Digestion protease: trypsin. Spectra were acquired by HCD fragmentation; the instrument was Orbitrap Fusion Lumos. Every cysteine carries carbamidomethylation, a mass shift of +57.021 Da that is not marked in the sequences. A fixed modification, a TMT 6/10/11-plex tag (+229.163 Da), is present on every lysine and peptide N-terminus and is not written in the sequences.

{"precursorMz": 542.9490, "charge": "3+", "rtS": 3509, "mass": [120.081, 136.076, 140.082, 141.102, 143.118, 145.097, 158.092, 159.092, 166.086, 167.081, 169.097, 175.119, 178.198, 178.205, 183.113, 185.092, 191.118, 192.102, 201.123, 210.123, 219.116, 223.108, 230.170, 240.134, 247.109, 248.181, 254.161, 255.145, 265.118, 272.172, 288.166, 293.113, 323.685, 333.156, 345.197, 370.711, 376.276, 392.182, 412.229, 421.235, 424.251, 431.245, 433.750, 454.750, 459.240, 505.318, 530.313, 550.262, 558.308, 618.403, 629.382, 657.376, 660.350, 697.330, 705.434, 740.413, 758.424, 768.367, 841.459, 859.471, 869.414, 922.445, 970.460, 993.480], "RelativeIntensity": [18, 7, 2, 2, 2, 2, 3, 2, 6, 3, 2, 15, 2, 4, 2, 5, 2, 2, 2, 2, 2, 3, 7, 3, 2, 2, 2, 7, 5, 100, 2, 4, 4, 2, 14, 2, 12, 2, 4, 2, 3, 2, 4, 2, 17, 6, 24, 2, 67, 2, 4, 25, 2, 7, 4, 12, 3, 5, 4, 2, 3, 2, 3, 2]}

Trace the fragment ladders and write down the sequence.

Precursor (3+) at m/z 542.9490: neutral mass 1625.825 Da.

Take water plus a proton (19.018) as the start and read the y series from the C-terminus:
y1 175.119: +156.101 = R
y2 272.172: +97.053 = P
y4 550.262: +278.090 = possibly D + Y, or F + M, or M + M(+15.99)
y5 697.330: +147.068 = F
y6 768.367: +71.037 = A
y7 869.414: +101.047 = T
y8 970.460: +101.046 = T
Difference between MH+ and the last y ion: 656.37 = residues left unassigned

Start at 1.007 (a proton) and follow the b series from the N-terminus:
b1 345.197: +344.190 = tentatively D, after taking off the terminal +229.16
b(n) 459.240: +114.043 = tentatively N, or G + G
b(n) 558.308: +99.068 = V
b(n) 657.376: +99.068 = V
b(n) 758.424: +101.048 = T
b(n) 859.471: +101.047 = T

Together the steps give <gap 344.190><gap 114.043>VVTTAF<gap 278.090>PR, with each open stretch written as its mass.

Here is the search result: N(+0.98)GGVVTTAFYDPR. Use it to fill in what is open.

344.190 = (+229.16)-N(+0.98) (calculated 344.190)
114.043 = GG (calculated 114.043)
278.090 = YD (calculated 278.090)
Calculated mass 1625.825 Da; observed 1625.825 Da.

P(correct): 99%
Interpreted peaks: y1 175.119; y2 272.172; y4 550.262; y5 697.330; y6 768.367; y7 869.414; y8 970.460; b1 345.197; b3 459.240; b4 558.308; b5 657.376; b6 758.424; b7 859.471; y1-NH3 158.092; y2-H2O 254.161; y2-NH3 255.145; b6-H2O 740.413; b7-H2O 841.459; a3 431.245; a4 530.313; a5 629.382; internal VT-H2O 183.113; internal VT 201.123; imm. F 120.081; imm. Y 136.076; tag ion 230.170